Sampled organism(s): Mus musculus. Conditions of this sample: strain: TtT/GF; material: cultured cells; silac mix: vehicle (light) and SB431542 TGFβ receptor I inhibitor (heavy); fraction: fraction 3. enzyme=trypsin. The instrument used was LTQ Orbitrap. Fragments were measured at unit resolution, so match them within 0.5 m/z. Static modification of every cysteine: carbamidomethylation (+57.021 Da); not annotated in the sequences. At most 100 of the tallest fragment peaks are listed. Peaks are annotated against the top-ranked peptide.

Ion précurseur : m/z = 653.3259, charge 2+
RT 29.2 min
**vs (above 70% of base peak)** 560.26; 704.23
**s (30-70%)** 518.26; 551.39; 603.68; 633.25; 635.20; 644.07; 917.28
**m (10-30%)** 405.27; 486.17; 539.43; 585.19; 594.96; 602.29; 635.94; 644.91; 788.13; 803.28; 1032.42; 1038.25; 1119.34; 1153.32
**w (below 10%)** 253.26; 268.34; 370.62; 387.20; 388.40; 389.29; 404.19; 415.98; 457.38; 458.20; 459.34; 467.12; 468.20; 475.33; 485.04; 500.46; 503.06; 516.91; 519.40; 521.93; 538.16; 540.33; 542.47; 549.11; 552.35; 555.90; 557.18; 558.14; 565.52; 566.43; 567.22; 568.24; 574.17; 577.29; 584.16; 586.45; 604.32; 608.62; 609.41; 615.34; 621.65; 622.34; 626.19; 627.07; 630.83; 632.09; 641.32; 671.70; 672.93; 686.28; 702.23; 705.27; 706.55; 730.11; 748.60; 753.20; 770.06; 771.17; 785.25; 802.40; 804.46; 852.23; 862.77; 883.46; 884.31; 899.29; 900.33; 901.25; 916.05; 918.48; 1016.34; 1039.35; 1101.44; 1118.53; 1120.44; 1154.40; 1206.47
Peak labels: y3 405.27, y4 518.26, y5 633.25, y6 704.23, y7 803.28, y8 917.28, y9 1032.42, y9^2 516.91, y10 1119.34, y10^2 560.26, y11 1206.47, y11^2 603.68, b5 503.06, b6 602.29, b8 788.13, b9 901.25, b10 1038.25, b11 1153.32, y6-H2O 686.28, y7-H2O 785.25, y8-H2O 899.29, y10-H2O 1101.44, b5-H2O 485.04, b5-NH3 486.17, b6-H2O 584.16, b6-NH3 585.19, p-H2O^2 644.07, y4 iso1 519.40, y6 iso1 705.27, y7 iso1 804.46, y8 iso1 918.48, b10 iso1 1039.35, y10 iso1 1120.44, b11 iso1 1154.40
Suggested sequence: VSSDNVADLHDK(+6) (prob. 0.99)
Precursor error: +5.2 ppm
Backbone bonds with an ion: 11 of 11
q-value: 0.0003
Source protein: Proteasome subunit beta type-5 (Psmb5, O55234)
Position in protein: 246-257
Protein's organism: Mus musculus
Observed mass: 1304.637 Da